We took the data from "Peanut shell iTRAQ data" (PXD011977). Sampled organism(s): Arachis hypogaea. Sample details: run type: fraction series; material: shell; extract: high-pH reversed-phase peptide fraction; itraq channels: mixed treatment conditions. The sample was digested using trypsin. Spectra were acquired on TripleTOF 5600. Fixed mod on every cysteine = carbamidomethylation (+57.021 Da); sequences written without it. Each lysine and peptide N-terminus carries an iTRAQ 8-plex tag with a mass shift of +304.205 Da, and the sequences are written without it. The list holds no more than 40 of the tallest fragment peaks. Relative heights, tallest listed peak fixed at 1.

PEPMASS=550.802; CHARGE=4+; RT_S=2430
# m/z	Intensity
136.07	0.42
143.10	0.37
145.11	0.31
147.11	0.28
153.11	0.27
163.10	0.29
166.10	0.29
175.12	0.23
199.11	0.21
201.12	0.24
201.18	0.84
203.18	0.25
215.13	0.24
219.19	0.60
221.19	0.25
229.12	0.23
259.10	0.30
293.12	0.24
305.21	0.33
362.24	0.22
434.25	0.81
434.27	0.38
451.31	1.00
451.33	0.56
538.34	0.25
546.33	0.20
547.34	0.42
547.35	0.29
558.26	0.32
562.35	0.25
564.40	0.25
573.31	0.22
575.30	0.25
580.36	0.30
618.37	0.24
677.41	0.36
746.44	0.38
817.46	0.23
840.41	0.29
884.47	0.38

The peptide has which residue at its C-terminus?
K, lysine.

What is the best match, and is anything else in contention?
ELAQAYEVLSDPEK (99%)

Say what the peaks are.
136.07 immonium Y, 305.21 tag ion, 434.25 b1, 451.31 y1, 547.34 b2, 562.35 y2-H2O, 580.36 y2, 618.37 b3, 677.41 y3, 746.44 b4, 817.46 b5